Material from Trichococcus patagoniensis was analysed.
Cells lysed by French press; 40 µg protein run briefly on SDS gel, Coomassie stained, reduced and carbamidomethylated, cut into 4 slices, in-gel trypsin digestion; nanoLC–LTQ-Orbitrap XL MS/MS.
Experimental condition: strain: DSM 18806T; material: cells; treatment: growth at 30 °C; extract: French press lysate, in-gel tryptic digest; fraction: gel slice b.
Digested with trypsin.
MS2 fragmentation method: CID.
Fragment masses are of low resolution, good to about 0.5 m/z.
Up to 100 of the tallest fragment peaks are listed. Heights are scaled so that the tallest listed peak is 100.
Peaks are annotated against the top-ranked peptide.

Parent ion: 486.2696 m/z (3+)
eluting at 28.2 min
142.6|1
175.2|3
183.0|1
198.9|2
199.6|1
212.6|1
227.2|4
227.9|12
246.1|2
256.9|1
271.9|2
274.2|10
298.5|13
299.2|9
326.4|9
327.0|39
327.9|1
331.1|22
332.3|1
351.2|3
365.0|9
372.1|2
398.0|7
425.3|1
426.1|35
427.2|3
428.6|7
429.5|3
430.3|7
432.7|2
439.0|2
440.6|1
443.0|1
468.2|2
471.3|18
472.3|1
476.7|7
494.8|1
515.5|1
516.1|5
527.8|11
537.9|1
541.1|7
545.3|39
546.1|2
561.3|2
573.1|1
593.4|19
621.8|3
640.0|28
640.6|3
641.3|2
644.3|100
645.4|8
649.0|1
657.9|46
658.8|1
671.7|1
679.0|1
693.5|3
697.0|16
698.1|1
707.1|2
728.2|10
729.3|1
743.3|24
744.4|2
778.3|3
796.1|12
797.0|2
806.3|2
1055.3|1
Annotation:
365.0  y6^2+
372.1  y3-NH3
471.3  y8^2+
516.1  b5
527.8  y9^2+
593.4  y10^2+
657.9  y11^2+
693.5  y12^2+
728.2  y6
Best match: AAEMLGRPIEELK
Confidence: 99%
Modified residues: none
Formula: C63H109N17O20S
Monoisotopic mass: 1455.7755 Da
Precursor mass error: +7.8 ppm
From protein: Acetate kinase (ackA, A0A2T5IR71)
Organism: Trichococcus patagoniensis
Observed mass: 1455.787 Da
Residues whose order the peaks leave open: G6-R7, P8-K13